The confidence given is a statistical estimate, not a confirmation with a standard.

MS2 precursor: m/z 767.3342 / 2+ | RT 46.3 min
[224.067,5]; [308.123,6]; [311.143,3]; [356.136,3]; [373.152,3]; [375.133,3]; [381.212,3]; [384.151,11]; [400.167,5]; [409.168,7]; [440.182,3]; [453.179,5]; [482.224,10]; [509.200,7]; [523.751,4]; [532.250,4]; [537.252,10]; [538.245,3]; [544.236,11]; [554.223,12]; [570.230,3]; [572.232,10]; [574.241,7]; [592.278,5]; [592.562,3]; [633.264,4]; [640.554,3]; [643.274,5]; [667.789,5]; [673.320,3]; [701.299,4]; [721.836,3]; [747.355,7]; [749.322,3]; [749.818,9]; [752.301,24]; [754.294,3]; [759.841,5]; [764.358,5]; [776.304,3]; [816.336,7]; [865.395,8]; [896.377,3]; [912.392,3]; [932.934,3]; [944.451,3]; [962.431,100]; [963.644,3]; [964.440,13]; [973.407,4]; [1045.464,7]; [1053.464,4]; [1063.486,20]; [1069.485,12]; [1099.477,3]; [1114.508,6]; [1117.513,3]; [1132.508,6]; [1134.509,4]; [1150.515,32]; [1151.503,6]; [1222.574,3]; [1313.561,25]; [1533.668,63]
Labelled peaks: 592.278 = y5, 752.301 = y6, 865.395 = y7, 962.431 = y8, 1063.486 = y9, 532.250 = y9(2+), 1150.515 = y10, 1313.561 = y11, 384.151 = b3, 572.232 = b5, 944.451 = y8-H2O, 1045.464 = y9-H2O, 1132.508 = y10-H2O, 453.179 = b4-H2O, 554.223 = b5-H2O, 764.358 = b7-H2O, 544.236 = a5, 1533.668 = parent, 308.123 = internal GYS, 409.168 = internal GYST
Interpretation: YGYSTPIC[Carbamidomethyl]GC[Carbamidomethyl]LDK [very strong, 99%]
Molecular formula: C66H100N16O22S2; Calculated mass: 1532.6640 Da; Mass error: -6.6 ppm; Bond coverage: 7 of 12; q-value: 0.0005; Source protein: Putative keratin-associated protein (A0A8K1W198)

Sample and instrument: This sample is of Zeuxo ezoensis origin. Proteins were subjected to digestion with trypsin. MS/MS acquired on timsTOF Pro.